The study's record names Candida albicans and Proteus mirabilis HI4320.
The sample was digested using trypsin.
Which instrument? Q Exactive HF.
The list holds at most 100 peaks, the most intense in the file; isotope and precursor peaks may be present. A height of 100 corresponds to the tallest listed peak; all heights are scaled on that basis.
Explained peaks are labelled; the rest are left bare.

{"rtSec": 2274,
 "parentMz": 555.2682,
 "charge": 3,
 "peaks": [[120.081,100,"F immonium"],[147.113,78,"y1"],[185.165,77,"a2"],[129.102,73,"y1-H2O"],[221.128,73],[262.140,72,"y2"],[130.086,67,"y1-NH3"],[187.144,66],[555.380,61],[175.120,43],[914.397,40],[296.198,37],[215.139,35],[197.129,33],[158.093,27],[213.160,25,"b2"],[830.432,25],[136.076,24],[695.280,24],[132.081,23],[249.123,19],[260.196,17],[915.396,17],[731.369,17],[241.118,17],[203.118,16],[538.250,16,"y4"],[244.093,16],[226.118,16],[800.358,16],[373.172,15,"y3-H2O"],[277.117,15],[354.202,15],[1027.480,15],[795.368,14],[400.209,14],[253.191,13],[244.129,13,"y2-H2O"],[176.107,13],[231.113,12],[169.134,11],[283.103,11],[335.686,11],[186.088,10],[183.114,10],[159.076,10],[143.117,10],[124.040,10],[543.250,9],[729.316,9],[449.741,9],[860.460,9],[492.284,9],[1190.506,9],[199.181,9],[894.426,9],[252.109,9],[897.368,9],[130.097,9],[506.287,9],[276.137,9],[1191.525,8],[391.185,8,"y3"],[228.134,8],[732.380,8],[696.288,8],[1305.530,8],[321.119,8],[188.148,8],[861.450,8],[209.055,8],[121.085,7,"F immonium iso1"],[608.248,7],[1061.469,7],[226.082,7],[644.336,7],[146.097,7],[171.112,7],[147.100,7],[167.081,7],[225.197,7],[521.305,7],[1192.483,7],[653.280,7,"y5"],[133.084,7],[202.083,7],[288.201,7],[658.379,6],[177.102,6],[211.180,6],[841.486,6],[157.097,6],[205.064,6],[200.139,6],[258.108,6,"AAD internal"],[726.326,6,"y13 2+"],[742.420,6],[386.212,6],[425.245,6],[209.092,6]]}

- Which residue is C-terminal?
  That is lysine (K).

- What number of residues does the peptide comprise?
  Residue count: 15.

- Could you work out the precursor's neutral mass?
  1662.783 Da, which is the difference m/z − 1.00728 multiplied by 3.

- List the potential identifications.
  1. VLNAADREAADFEDK	confident

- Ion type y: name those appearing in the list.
  y1, y2, y3, y4, y5 and y13.

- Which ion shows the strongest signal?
  The peak at m/z 120.081 is assigned to F immonium, which represents the immonium ion of phenylalanine.

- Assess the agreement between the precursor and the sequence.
  The mass error is -1.3 ppm, as the calculated m/z is 555.2689.

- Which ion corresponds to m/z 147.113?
  m/z: 147.113 | Ion: y1 | Description: the last residue (K), charge 1+